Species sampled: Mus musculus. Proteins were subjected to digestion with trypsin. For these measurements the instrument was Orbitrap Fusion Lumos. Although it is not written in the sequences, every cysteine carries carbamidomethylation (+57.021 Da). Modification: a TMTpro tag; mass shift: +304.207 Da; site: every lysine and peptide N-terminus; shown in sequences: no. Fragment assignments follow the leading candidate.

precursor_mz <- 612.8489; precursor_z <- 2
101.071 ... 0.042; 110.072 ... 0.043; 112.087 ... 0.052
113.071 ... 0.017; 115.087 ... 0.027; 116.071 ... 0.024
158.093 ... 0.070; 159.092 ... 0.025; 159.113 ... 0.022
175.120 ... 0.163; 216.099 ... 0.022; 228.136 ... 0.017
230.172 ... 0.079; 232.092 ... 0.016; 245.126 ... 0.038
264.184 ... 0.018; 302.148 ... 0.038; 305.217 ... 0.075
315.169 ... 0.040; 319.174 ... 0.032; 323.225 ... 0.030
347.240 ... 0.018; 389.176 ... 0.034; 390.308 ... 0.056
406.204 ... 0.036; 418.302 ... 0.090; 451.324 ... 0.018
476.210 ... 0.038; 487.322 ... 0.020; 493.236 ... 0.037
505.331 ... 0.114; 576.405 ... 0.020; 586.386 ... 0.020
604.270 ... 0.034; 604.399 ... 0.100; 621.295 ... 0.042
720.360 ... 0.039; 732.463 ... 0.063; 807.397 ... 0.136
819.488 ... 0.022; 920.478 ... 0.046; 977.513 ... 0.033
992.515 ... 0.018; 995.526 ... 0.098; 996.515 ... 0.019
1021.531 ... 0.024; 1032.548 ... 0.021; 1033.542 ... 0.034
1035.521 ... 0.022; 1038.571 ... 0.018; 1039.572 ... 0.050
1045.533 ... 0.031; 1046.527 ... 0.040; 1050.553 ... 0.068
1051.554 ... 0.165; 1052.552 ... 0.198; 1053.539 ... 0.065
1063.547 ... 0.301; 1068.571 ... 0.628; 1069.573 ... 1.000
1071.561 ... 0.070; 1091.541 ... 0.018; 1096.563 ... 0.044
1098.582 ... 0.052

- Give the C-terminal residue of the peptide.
  Arginine [R].

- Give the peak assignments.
  101.071 imm Q | 112.087 imm R-NH3 | 158.093 y1-NH3 | 175.120 y1 | 232.092 SSG internal | 245.126 y2-NH3 | 302.148 y3-NH3 | 305.217 whole tag | 315.169 SVQ internal | 319.174 y3 | 389.176 y4-NH3 | 390.308 a1 | 406.204 y4 | 418.302 b1 | 476.210 y5-NH3 | 487.322 b2-H2O | 493.236 y5 | 505.331 b2 | 576.405 a3 | 586.386 b3-H2O | 604.270 y6-NH3 | 604.399 b3 | 621.295 y6 | 720.360 y7 | 732.463 b4 | 807.397 y8 | 819.488 b5 | 1032.548 b8-H2O | 1033.542 b8-NH3

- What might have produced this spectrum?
  LSVQSSGSR
Reliability: 0.99

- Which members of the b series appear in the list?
  b1, b2, b3, b4 and b5.

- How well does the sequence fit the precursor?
  The computed m/z is 612.8470; the error is therefore +3.1 ppm.

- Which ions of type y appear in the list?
  y1, y3, y4, y5, y6, y7 and y8.

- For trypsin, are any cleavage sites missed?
  No.